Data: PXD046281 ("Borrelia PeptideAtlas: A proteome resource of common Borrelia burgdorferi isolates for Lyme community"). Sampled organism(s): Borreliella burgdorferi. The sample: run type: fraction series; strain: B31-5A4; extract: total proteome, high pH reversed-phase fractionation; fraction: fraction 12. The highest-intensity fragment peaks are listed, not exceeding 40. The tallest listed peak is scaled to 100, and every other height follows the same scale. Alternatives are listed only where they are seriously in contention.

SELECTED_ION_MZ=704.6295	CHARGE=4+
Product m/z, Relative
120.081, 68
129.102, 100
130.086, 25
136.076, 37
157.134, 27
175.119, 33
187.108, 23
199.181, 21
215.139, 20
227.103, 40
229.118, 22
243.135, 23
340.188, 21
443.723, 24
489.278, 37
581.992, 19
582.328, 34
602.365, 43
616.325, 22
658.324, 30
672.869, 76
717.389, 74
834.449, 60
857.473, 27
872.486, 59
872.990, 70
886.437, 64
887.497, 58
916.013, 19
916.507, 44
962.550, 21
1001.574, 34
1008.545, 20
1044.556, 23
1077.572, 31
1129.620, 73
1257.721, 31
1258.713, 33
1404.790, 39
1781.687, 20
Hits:
1. N(+0.98)GM(+15.99)KPIIDVSPEIFKELGIDLSNLR (almost certain)
Calculated mass: 2814.4837 Da
Precursor mass error: +1.8 ppm
Intensity explained: 63%
Neutral mass: 2814.489 Da
Annotation: Imm-F at 120.081; y1 at 175.119; internal VS at 187.108; internal EI-CO at 215.139; internal PE at 227.103; internal ID at 229.118; internal EI at 243.135; internal PEI at 340.188; b8²⁺ at 443.723; y4 at 489.278; y15³⁺ at 581.992; y15³⁺+i at 582.328; y5 at 602.365; b6 at 658.324; y6 at 717.389; y15²⁺ at 872.486; y15²⁺+i at 872.990; b8 at 886.437; y8 at 887.497; y16²⁺ at 916.013; b10-CH4SO at 1008.545; y10 at 1129.620; y11 at 1257.721; y11+i at 1258.713; y12 at 1404.790